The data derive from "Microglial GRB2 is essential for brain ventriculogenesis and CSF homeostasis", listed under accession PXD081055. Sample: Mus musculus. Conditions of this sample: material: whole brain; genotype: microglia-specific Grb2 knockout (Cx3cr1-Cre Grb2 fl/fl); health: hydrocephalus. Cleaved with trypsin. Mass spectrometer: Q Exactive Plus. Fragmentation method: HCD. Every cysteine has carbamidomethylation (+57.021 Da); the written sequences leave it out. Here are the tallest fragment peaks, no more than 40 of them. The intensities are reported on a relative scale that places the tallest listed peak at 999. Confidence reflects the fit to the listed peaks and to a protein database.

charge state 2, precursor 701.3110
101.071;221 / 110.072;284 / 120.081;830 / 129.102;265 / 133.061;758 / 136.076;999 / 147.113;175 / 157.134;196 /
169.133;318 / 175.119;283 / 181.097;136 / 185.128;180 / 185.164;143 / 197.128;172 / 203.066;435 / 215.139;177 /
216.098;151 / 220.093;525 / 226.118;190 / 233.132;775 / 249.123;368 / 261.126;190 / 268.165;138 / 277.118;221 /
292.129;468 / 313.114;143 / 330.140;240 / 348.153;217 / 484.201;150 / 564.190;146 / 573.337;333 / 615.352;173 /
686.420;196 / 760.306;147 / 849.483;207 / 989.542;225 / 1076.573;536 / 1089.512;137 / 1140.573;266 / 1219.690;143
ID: FEDGDLTLYQSN, 0.90
Mods: none; Molecular formula: C61H88N14O24; Monoisotopic mass: 1400.6096 Da; Bonds covered: 5 of 11; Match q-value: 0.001; Neutral mass: 1400.607 Da; Termini: one end was not made by the enzyme; Order not fixed by the main ion series: F1-E2, D3-D5, L6-Y9
Identified fragments:
101.071;221 [Q immonium] / 110.072;284 [n/a] / 120.081;830 [F immonium] / 129.102;265 [n/a] / 133.061;758 [y1] / 136.076;999 [Y immonium] / 147.113;175 [n/a] / 157.134;196 [n/a] /
169.133;318 [n/a] / 175.119;283 [n/a] / 181.097;136 [n/a] / 185.128;180 [n/a] / 185.164;143 [n/a] / 197.128;172 [internal LT-H2O] / 203.066;435 [y2-NH3] / 215.139;177 [internal LT] /
216.098;151 [internal QS] / 220.093;525 [y2] / 226.118;190 [n/a] / 233.132;775 [n/a] / 249.123;368 [a2] / 261.126;190 [n/a] / 268.165;138 [n/a] / 277.118;221 [b2] /
292.129;468 [internal YQ] / 313.114;143 [n/a] / 330.140;240 [y3-H2O] / 348.153;217 [y3] / 484.201;150 [n/a] / 564.190;146 [b5] / 573.337;333 [n/a] / 615.352;173 [n/a] /
686.420;196 [n/a] / 760.306;147 [n/a] / 849.483;207 [n/a] / 989.542;225 [n/a] / 1076.573;536 [n/a] / 1089.512;137 [n/a] / 1140.573;266 [n/a] / 1219.690;143 [n/a]